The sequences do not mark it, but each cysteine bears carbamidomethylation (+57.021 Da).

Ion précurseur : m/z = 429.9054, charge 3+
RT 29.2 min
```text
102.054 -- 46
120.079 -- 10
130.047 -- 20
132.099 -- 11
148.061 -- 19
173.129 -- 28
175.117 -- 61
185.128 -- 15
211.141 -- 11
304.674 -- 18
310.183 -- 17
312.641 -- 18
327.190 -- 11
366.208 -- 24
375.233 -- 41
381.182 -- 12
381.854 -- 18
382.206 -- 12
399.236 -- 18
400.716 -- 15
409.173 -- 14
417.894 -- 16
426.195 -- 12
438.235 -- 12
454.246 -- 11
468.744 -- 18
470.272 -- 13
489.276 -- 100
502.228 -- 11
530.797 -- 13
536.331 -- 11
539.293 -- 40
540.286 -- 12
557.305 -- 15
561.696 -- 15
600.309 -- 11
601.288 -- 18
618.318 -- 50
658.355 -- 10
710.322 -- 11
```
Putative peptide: (+43.01)-NLKASLENSLR
Probability correct: 0.80
Alternatives: NLK(+43.01)ASLENSLR (confidence 0.05)
The peaks do not settle the modification site.
Observed mass: 1286.694 Da
Fragment annotation (first sequence): 102.054 = E immonium, 175.117 = y1, 327.190 = b6-NH3++, 366.208 = y6++, 375.233 = y3, 382.206 = b3-NH3, 399.236 = b3, 400.716 = y7-H2O++, 470.272 = b4, 489.276 = y4, 539.293 = b5-H2O, 540.286 = b5-NH3, 557.305 = b5, 600.309 = y5-H2O, 601.288 = y5-NH3, 618.318 = y5

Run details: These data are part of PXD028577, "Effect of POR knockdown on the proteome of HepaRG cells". The origin of the sample is Homo sapiens. The sample: strain: HepaRG; material: differentiated HepaRG cells. The proteins underwent trypsin digestion. MS/MS acquired on 6550 iFunnel Q-TOF LC/MS.